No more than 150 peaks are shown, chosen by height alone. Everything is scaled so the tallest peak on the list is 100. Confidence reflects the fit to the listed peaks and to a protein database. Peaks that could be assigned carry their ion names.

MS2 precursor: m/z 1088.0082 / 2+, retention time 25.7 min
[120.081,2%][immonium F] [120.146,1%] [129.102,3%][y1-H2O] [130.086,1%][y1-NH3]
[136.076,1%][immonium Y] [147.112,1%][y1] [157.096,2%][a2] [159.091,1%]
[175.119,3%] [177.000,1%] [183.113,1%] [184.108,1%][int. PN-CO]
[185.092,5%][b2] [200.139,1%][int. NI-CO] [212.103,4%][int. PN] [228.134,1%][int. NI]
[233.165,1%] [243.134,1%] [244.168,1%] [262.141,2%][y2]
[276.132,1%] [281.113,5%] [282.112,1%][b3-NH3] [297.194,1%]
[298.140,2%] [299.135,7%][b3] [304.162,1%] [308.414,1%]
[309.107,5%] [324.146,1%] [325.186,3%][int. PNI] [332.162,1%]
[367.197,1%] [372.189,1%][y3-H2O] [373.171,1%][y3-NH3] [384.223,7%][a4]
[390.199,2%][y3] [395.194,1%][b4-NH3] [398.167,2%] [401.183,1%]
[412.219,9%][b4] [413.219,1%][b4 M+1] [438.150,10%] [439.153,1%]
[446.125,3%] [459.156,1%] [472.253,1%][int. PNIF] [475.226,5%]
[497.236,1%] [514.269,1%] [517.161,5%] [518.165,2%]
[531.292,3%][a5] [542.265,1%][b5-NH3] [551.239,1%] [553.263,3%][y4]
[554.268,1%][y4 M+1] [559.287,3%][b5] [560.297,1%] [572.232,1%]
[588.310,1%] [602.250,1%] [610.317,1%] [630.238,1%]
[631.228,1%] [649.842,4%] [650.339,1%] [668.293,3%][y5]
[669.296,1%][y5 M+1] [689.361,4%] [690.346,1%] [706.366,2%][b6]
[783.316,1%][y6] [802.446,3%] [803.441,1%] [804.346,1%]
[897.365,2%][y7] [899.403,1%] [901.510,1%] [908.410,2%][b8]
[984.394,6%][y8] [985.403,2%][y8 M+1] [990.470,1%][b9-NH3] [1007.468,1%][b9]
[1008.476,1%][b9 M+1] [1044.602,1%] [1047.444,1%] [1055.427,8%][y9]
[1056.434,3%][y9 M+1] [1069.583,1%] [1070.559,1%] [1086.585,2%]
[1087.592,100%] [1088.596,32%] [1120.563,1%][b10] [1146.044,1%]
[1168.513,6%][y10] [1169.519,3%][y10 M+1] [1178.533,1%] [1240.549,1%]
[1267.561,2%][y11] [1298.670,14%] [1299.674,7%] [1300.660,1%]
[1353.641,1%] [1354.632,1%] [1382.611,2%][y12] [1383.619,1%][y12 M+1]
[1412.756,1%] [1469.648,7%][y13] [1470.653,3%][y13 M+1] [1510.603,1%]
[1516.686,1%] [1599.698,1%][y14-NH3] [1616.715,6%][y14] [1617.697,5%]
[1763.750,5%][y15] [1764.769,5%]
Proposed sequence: SPNIFFSDVLASNDDYQDK
Estimated probability: 90%
Mods: none
Chemical formula: C96H139N23O35
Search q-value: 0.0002
Order not shown by the fragments: S1-P2

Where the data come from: Digestion enzyme: trypsin. The fragmentation method was HCD, and the measurements were made on Q Exactive HF.